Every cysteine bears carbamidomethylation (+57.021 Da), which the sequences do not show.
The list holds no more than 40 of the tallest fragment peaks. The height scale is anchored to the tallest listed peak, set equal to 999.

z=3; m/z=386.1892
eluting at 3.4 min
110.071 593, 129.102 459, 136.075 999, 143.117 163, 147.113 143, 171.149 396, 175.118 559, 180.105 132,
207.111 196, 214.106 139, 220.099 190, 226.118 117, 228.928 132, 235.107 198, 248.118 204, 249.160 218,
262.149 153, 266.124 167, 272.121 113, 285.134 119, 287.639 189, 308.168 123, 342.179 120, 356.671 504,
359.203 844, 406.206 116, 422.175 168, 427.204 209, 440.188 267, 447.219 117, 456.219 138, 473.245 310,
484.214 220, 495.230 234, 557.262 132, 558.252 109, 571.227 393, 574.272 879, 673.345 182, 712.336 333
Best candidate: ASHSGMINPSR [0.99]
Elemental formula: C46H77N17O16S | Precursor error: +0.2 ppm | Observed mass: 1155.546 Da
Marked peaks:
359.203: y3
110.071: immonium H
175.118: y1
571.227: b6
473.245: y4
440.188: b5
422.175: b5-H2O
262.149: y2
456.219: y4-NH3
180.105: y3++
342.179: y3-NH3

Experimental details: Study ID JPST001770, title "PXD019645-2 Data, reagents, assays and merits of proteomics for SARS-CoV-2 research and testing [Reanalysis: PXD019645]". The protease used was trypsin. Recorded on Orbitrap Fusion Lumos.